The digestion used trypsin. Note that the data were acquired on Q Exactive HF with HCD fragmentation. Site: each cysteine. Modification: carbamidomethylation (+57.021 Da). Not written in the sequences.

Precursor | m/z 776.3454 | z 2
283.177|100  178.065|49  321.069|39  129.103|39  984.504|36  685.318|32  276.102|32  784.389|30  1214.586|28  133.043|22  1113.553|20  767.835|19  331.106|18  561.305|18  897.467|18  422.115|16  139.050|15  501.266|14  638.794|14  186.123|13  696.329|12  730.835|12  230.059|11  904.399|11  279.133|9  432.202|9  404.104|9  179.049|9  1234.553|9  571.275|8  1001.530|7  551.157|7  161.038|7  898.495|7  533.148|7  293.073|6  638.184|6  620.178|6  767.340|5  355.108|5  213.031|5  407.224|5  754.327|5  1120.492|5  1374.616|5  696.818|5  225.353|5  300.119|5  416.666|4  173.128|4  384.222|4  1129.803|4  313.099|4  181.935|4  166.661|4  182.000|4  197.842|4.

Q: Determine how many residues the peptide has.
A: Its length is 12 residues.

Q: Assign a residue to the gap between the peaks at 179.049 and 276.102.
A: The residue mass of proline (P) is 97.053, which matches the gap of 97.053.

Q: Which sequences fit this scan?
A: CCTESLVNRRPC
Conf.: 99%

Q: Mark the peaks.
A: 133.04 = a1, 161.04 = y1-H2O, 179.05 = y1, 276.10 = y2, 293.07 = a2, 321.07 = b2, 404.10 = b3-H2O, 422.12 = b3, 432.20 = y3, 501.27 = y8++, 533.15 = b4-H2O, 551.16 = b4, 571.28 = y4-NH3, 620.18 = b5-H2O, 638.18 = b5, 638.79 = b10++, 685.32 = y5-NH3, 696.33 = y11++, 767.34 = precursor-H2O++, 767.84 = precursor-NH3++, 784.39 = y6-NH3, 897.47 = y7-NH3, 984.50 = y8-NH3, 1001.53 = y8, 1113.55 = y9-NH3, 1120.49 = b9, 1214.59 = y10-NH3, 1374.62 = y11-NH3

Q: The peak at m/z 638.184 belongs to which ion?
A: Assignment for m/z 638.184: b5, i.e. the first 5 residues (CCTES), charge 1+.